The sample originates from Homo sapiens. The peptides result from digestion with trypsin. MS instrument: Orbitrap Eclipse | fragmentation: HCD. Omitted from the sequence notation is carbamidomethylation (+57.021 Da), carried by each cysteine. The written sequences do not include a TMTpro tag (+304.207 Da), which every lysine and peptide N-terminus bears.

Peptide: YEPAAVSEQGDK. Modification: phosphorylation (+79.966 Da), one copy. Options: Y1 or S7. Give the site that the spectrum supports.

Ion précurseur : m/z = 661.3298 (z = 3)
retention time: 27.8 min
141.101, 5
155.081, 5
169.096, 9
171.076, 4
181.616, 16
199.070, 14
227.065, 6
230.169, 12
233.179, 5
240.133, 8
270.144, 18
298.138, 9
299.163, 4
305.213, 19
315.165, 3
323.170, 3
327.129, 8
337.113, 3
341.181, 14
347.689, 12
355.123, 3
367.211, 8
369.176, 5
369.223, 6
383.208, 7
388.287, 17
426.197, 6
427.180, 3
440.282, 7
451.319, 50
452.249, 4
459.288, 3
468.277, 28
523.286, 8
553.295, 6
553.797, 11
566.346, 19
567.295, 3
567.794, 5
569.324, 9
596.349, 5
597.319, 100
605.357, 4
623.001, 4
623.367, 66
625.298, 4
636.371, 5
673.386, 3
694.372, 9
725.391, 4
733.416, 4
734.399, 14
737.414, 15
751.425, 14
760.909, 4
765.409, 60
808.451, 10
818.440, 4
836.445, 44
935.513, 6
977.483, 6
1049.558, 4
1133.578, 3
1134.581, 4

YEPAAVS[Phospho]EQGDK, modified at S7. ion(s): b2+ at 597.319, b4+ at 765.409 and b5+ at 836.445 | fits: S7 | does not fit: Y1.

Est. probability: 99%
Matched peaks:
mz,ion
451.32,y1+
566.35,y2+
623.37,y3+
751.43,y4+
468.28,b1+
597.32,b2+
694.37,b3+
765.41,b4+
836.45,b5+
935.51,b6+
605.36,y3-H2O+
733.42,y4-H2O+
734.40,y4-NH3+
367.21,y4-H2O++
818.44,b5-H2O+
1133.58,b8-H3PO4+
440.28,a1+
569.32,a2+
737.41,a4+
808.45,a5+
141.10,int PA-CO
169.10,int PA
240.13,int PAA
298.14,int EPA
369.18,int EPAA
305.21,tag ion
1134.58,b8-H3PO4+ isotope